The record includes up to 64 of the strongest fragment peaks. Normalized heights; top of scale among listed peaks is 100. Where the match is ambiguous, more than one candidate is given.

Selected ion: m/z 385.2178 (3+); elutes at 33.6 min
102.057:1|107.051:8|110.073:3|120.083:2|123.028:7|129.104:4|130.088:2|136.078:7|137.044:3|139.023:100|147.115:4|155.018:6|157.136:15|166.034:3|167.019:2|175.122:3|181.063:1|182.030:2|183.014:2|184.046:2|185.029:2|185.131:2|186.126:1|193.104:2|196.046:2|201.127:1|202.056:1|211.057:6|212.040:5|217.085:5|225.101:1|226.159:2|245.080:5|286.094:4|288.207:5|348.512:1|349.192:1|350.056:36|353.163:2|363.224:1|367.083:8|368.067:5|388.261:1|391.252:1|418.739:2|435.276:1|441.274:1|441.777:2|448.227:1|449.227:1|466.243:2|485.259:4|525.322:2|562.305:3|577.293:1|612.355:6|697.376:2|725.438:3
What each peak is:
157.14  a2
612.36  y5
129.10  y1-18
485.26  y8^2+
147.12  y1
110.07  immonium H
725.44  y6
525.32  y4
418.74  y7-18^2+
130.09  y1-17
185.13  b2
388.26  y3
363.22  y6^2+
102.06  immonium E
Proposed peptides:
1. AIDEISHQIK: 90%
Chemical formula: C50H84N14O17
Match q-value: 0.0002
From protein: Exodeoxyribonuclease 7 large subunit (xseA, A0A291KHF5)
Neutral mass: 1152.632 Da

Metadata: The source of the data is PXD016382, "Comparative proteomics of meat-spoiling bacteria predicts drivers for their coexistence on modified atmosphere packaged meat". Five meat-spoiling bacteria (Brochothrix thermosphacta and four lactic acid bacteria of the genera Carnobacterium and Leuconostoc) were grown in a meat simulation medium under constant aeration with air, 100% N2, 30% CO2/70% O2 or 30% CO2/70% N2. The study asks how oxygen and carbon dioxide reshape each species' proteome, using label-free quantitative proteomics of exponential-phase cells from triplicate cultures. The sample: material: bacterial cells; medium: meat simulation medium; time: exponential growth phase. Proteins were proteolysed with trypsin. Mass spectrometer: Q Exactive HF-X. Fragmentation method: HCD.